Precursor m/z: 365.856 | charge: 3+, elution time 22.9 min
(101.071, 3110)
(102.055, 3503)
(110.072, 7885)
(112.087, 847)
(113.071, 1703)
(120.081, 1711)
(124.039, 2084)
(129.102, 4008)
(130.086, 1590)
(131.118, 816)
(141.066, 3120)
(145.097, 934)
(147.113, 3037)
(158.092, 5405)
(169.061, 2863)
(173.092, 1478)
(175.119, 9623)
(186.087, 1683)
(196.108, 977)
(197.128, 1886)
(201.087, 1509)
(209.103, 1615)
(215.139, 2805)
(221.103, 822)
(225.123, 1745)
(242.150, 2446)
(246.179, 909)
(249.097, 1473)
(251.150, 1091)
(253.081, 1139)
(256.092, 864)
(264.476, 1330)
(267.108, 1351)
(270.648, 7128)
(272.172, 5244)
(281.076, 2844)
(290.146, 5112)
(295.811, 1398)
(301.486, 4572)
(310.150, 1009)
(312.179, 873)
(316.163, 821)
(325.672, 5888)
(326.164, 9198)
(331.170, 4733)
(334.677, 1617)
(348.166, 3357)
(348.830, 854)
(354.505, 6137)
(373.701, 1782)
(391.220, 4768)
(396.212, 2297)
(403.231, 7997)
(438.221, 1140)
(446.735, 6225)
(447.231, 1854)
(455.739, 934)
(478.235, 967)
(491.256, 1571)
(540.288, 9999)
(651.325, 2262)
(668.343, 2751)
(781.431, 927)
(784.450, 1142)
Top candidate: NAELQHIDR
Estimated probability: 99%
Competing matches: -
Mods: none
Molecular formula: C45H74N16O16
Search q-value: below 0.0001
Stretches of unproven order: none
Marked peaks:
(101.071, 3110) = imm Q
(102.055, 3503) = imm E
(110.072, 7885) = imm H
(112.087, 847) = imm R-NH3
(113.071, 1703) = ?
(120.081, 1711) = ?
(124.039, 2084) = ?
(129.102, 4008) = ?
(130.086, 1590) = ?
(131.118, 816) = ?
(141.066, 3120) = ?
(145.097, 934) = ?
(147.113, 3037) = ?
(158.092, 5405) = a2
(169.061, 2863) = b2-NH3
(173.092, 1478) = internal-AE-CO
(175.119, 9623) = y1
(186.087, 1683) = b2
(196.108, 977) = ?
(197.128, 1886) = ?
(201.087, 1509) = internal-AE
(209.103, 1615) = ?
(215.139, 2805) = ?
(221.103, 822) = ?
(225.123, 1745) = ?
(242.150, 2446) = internal-LQ
(246.179, 909) = ?
(249.097, 1473) = ?
(251.150, 1091) = internal-HI
(253.081, 1139) = ?
(256.092, 864) = ?
(264.476, 1330) = ?
(267.108, 1351) = ?
(270.648, 7128) = y4(2+)
(272.172, 5244) = ?
(281.076, 2844) = ?
(290.146, 5112) = y2
(295.811, 1398) = ?
(301.486, 4572) = ?
(310.150, 1009) = ?
(312.179, 873) = ?
(316.163, 821) = ?
(325.672, 5888) = y5-H2O(2+)
(326.164, 9198) = y5-NH3(2+)
(331.170, 4733) = ?
(334.677, 1617) = y5(2+)
(348.166, 3357) = ?
(348.830, 854) = ?
(354.505, 6137) = ?
(373.701, 1782) = ?
(391.220, 4768) = y6(2+)
(396.212, 2297) = ?
(403.231, 7997) = y3
(438.221, 1140) = ?
(446.735, 6225) = y7-H2O(2+)
(447.231, 1854) = y7-NH3(2+)
(455.739, 934) = y7(2+)
(478.235, 967) = ?
(491.256, 1571) = y8(2+)
(540.288, 9999) = y4
(651.325, 2262) = y5-NH3
(668.343, 2751) = y5
(781.431, 927) = y6
(784.450, 1142) = ?

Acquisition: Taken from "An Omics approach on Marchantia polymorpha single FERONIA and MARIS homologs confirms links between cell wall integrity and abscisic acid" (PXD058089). Sample source (organism): Marchantia polymorpha. The proteins were cleaved with trypsin. Instrument: Q Exactive Plus, HCD.